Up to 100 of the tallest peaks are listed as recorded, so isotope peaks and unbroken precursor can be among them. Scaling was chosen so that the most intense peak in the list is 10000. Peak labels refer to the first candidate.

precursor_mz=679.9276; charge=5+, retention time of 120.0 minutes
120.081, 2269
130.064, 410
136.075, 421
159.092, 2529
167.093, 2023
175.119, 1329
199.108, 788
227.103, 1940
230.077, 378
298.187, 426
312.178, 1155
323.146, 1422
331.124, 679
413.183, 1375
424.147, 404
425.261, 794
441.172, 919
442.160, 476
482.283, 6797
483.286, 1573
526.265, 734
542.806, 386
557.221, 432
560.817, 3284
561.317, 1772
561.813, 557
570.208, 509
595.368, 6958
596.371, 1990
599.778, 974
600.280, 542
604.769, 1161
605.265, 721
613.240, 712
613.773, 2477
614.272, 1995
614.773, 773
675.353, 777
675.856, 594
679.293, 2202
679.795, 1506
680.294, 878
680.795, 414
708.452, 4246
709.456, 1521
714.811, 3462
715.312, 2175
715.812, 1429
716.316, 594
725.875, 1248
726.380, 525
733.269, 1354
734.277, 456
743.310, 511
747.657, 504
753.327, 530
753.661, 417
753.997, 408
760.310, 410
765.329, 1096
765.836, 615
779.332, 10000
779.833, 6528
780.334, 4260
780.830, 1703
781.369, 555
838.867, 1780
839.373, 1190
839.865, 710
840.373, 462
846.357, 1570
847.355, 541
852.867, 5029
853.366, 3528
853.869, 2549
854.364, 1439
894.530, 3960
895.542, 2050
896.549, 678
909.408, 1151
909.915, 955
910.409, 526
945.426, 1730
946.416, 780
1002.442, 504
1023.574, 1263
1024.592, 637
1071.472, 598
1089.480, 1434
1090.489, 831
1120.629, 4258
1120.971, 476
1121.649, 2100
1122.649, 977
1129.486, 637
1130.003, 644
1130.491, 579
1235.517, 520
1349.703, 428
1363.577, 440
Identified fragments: b13++ (779.332) | y5 (595.368) | y4 (482.283) | b13++ 13C (779.833) | b14++ (852.867) | b13++ 13C2 (780.334) | y9 (1120.629) | y6 (708.452) | y7 (894.530) | b14++ 13C (853.366) | b12++ (714.811) | y9++ (560.817) | b14++ 13C2 (853.869) | immonium W (159.092) | b10++ (613.773) | immonium F (120.081) | b12++ 13C (715.312) | a1 (167.093) | b10++ 13C (614.272) | y5 13C (596.371) | PE internal (227.103) | y9++ 13C (561.317) | b7 (945.426) | b13++ 13C3 (780.830) | y4 13C (483.286) | b6 (846.357) | y6 13C (709.456) | b14++ 13C3 (854.364) | b9 (1089.480) | b12++ 13C2 (715.812) | b2 (323.146) | PEW internal (413.183) | b5 (733.269) | y1 (175.119) | y8 (1023.574) | y13++ (725.875) | b10-H2O++ (604.769) | y2 (312.178) | b15++ (909.408) | b15++ 13C (909.915) | b9 13C (1090.489) | y3 (425.261) | PE-CO internal (199.108) | y12++ (675.353) | b10++ 13C2 (614.773) | PEWL internal (526.265) | b10-H2O++ 13C (605.265) | TGGD internal (331.124) | b20-H2O++ (1129.486) | b9-H2O (1071.472) | b12++ 13C3 (716.316) | y12++ 13C (675.856) | y9++ 13C2 (561.813) | b6 13C (847.355) | b15++ 13C2 (910.409) | y13++ 13C (726.380) | b4 (570.208) | b8 (1002.442) | b5 13C (734.277) | y12 (1349.703) | y5++ (298.187) | immonium Y (136.075) | GGD internal (230.077)
Possible identities: {"H(cam)QC(cam)SYLVGSHMAEFLQTGGDPEWLLGLHR": "50%", "(cam)-HQC(cam)SYLVGSHMAEFLQTGGDPEWLLGLHR": "25%"}
Observed mass: 3394.602 Da

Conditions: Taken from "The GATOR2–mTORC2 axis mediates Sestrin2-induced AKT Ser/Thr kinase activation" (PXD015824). In terms of species, the sample is from Homo sapiens. Experimental condition: strain: HepG2; material: cell lysate; extract: anti-Flag pull-down; time: 24 h after adenovirus. The enzyme used for digestion was trypsin. Instrument: Orbitrap Fusion, HCD.